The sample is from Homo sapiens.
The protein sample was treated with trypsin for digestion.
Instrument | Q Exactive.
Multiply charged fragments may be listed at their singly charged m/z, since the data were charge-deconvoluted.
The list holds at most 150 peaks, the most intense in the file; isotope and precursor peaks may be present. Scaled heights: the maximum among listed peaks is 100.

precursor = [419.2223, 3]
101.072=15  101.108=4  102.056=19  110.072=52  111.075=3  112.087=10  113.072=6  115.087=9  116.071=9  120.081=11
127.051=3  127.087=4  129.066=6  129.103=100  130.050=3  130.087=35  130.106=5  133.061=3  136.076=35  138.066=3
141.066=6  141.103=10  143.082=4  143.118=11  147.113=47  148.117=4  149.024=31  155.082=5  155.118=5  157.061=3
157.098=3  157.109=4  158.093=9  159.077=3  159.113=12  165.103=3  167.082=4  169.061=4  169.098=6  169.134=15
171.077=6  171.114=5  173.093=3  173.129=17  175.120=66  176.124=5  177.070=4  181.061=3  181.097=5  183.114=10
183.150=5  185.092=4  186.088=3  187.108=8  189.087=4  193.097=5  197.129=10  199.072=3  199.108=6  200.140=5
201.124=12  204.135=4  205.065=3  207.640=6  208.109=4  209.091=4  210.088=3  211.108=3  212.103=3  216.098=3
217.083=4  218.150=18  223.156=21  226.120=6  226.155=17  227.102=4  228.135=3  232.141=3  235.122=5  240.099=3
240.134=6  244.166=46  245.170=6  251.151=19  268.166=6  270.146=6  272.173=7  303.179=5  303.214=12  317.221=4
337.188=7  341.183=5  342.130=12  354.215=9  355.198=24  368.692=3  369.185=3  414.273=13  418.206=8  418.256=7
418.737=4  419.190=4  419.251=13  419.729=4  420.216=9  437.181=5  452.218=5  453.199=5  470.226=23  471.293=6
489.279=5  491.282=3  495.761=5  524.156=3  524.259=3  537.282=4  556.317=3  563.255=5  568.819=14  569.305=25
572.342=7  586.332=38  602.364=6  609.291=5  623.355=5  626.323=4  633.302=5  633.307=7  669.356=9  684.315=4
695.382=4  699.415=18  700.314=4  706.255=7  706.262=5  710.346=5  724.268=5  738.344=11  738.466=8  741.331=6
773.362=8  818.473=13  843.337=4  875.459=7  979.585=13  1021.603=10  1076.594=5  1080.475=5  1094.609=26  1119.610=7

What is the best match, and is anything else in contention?
#1 KPEDVDTVQPK - very high

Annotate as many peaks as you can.
Q immonium (101.07); a1 (101.11); E immonium (102.06); y1-H2O (129.10); y1-NH3 (130.09); y1-H2O M+1 (130.11); y1 (147.11); y1 M+1 (148.12); b3-H2O^2 (169.10); b2 (226.16); b4-NH3^2 (227.10); y2 (244.17); y2 M+1 (245.17); b3-H2O (337.19); y3-H2O (354.22); b3 (355.20); b4-H2O (452.22); b4-NH3 (453.20); b4 (470.23); y4 (471.29); y5 (572.34); y6-H2O (669.36); b6 (684.32)

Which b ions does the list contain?
b2, b3, b4 and b6.

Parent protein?
Zinc finger and BTB domain-containing protein 40 (ZBTB40, Q9NUA8), residues 331 to 341.

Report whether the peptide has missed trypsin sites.
No site was missed.

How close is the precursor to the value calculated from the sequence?
Theoretical m/z 419.2225; mass error -0.4 ppm.